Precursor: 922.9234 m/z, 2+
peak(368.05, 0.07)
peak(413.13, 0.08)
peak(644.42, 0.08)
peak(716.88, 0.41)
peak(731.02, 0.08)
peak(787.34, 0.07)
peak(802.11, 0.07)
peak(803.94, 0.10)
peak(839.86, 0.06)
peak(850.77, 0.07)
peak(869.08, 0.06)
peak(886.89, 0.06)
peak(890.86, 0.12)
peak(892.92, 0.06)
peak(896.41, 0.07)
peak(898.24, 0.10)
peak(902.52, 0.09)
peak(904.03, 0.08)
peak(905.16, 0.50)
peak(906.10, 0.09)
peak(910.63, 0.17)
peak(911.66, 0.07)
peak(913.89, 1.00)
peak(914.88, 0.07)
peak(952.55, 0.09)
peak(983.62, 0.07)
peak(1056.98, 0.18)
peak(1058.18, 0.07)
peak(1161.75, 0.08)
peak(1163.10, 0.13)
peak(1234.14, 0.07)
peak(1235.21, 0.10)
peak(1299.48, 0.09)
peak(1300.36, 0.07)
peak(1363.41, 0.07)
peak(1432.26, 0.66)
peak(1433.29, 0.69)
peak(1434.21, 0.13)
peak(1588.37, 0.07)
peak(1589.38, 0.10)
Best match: QQGVPTAETEYFMTDK
Est. probability: 90%
Mods: none
Error: +1.3 ppm
Explained intensity: 51%
Bonds covered: 5 of 15
Taxon: Ceratopteris richardii
Order not fixed by the main ion series: G3-V4, P5-T6, E8-E10, Y11-K16
Fragment ions: 413.13 -> b4, 716.88 -> y12^2, 803.94 -> y6, 913.89 -> parent-H2O^2, 1163.10 -> y9, 1234.14 -> y10, 1432.26 -> y12, 1433.29 -> y12 13C, 1588.37 -> y14

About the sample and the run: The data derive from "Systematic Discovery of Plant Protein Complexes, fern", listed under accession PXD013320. Derived from Ceratopteris richardii. Cleaved with trypsin. For these measurements the instrument was Orbitrap Fusion. The fragment scans are low resolution (about ±0.5 m/z).